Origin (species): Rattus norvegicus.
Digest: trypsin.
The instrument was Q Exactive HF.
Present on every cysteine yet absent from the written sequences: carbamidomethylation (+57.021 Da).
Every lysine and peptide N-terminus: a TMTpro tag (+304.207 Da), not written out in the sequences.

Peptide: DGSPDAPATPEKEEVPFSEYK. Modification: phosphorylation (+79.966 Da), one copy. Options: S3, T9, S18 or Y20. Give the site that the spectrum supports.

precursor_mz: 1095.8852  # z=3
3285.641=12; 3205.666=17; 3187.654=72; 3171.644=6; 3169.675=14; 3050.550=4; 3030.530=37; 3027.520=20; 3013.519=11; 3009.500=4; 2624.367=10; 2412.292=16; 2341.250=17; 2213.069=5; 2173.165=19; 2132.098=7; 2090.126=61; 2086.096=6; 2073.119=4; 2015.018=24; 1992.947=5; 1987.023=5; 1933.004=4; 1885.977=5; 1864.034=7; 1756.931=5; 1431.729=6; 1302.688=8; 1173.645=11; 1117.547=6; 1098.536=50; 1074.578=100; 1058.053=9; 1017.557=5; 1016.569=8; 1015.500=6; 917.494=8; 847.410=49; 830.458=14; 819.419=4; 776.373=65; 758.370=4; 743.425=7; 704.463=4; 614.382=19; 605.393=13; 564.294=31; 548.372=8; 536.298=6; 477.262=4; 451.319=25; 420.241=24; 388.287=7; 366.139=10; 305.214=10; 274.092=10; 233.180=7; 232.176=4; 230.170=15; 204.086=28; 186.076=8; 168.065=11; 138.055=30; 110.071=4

A modification at T9 accounts for b3 at 564.294, b5 at 776.373 and b6 at 847.410, whereas one at S3 does not. What is seen for y4 at 830.458, y6 at 1074.578 and y12 at 2090.126 fits T9 and does not fit S18. ion(s): y2 at 614.382, y6 at 1074.578 and y12 at 2090.126 | fits: T9 | does not fit: Y20. The site is T9: DGSPDAPAT[Phospho]PEKEEVPFSEYK.

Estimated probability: 99%
Peak assignments: y1 at 451.319; y2 at 614.382; y3 at 743.425; y4 at 830.458; y6 at 1074.578; y7 at 1173.645; y8 at 1302.688; y9 at 1431.729; y10 at 1864.034; y12 at 2090.126; b1 at 420.241; b2 at 477.262; b3 at 564.294; b5 at 776.373; b6 at 847.410; b8 at 1015.500; y13-H3PO4 at 2173.165; y15-H3PO4 at 2341.250; y16-H3PO4 at 2412.292; y18-H3PO4 at 2624.367; b5-H2O at 758.370; b9-H3PO4 at 1098.536; b12-H3PO4 at 1756.931; b13-H3PO4 at 1885.977; b14-H3PO4 at 2015.018; a3 at 536.298; a6 at 819.419; p at 3285.641; internal PEKEE at 917.494; intact tag at 305.214